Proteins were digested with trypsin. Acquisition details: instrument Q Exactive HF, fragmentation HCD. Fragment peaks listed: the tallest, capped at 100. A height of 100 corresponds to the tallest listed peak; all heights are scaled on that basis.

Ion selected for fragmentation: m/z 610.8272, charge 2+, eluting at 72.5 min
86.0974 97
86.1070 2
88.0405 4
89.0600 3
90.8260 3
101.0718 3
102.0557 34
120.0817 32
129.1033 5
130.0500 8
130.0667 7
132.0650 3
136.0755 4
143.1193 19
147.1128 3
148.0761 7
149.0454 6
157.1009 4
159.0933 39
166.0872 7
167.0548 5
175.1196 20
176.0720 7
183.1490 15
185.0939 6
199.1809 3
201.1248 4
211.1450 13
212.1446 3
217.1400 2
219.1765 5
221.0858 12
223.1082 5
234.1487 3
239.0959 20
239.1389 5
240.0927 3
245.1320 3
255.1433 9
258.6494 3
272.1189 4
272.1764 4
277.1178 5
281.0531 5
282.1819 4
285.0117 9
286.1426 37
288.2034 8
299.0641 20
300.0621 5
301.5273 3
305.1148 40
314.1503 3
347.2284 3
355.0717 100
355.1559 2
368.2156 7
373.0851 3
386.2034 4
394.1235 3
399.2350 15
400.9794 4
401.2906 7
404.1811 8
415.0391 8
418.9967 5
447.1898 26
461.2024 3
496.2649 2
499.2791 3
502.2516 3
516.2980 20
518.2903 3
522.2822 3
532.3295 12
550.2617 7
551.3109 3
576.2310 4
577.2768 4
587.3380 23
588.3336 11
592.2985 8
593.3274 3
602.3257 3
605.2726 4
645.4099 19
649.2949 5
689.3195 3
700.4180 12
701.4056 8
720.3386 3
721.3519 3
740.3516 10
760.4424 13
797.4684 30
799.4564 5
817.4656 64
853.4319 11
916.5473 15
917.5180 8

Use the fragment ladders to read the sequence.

Precursor m/z 610.8272 at 2+ works out to 1219.640 Da neutral mass.

y ions, from the C-terminus, starting at water plus a proton (19.018):
y1 175.1196: +156.1018 = R
y2 288.2034: +113.0838 = L/I
y3 401.2906: +113.0872 = L/I
y4 532.3295: +131.0389 = M
y5 645.4099: +113.0804 = L/I
y6 760.4424: +115.0325 = D
y7 817.4656: +57.0232 = G
Between the last y ion and the whole peptide (MH+): 403.18 = a gap that this step does not resolve

b-ion ladder, read starting at the N-terminus, from a single proton (1.007):
b1 176.0720: +175.0647 = F with the terminal +27.99
b2 305.1148: +129.0428 = E
b3 404.1811: +99.0663 = V
b4 461.2024: +57.0213 = G
b5 576.2310: +115.0286 = D
b6 689.3195: +113.0885 = L/I

We match the spectrum to [Formyl]-FEVGDIMLIR, calculated mass 1219.627 Da. The steps do not tell L from I, so the letters chosen there are not shown by the ladders.

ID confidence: highly likely
Labelled peaks: 86.0974 imm L/I, 88.0405 imm D, 102.0557 imm E, 120.0817 imm F, 148.0761 a_1, 175.1196 y_1, 176.0720 b_1, 277.1178 a_2, 286.1426 int(EVG), 288.2034 y_2, 305.1148 b_2, 401.2906 y_3, 404.1811 b_3, 461.2024 b_4, 532.3295 y_4, 576.2310 b_5, 645.4099 y_5, 689.3195 b_6, 760.4424 y_6, 799.4564 y_7-18, 817.4656 y_7